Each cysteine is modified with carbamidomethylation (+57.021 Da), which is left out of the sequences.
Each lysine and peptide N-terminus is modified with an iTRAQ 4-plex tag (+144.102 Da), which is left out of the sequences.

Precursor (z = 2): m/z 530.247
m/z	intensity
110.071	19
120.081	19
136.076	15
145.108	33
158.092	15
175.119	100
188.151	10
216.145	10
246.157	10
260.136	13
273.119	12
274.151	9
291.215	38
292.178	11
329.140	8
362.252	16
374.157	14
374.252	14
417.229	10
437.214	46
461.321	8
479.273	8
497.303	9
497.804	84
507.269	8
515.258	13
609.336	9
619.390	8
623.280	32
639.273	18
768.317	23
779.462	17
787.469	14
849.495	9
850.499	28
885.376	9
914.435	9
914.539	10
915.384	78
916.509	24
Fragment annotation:
- y1+, 175.119
- y3+, 437.214
- y5+, 639.273
- y6+, 768.317
- b1+, 292.178
- b4+, 623.280
- b6+, 885.376
- y1-NH3+, 158.092
- y2-NH3+, 273.119
- imm F, 120.081
- intact tag, 145.108
Suggested sequence: FESDFDR, probability 98%
Mods: only the fixed ones
Chemical formula: C44[13C]3H66N11[15N]O16
Intensity explained: 38%
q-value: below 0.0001
Protein: Centrosome and spindle pole associated protein 1 (Cspp1, B2RX88)
Organism: Mus musculus
Neutral mass: 1058.479 Da
Residues the ladder does not order: S3-D4, F5-D6

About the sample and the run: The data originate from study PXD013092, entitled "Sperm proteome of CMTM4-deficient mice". Sample origin: Mus musculus. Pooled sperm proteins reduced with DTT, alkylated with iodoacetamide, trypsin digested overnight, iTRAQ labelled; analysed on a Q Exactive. The protease here was trypsin. Instrument = Q Exactive.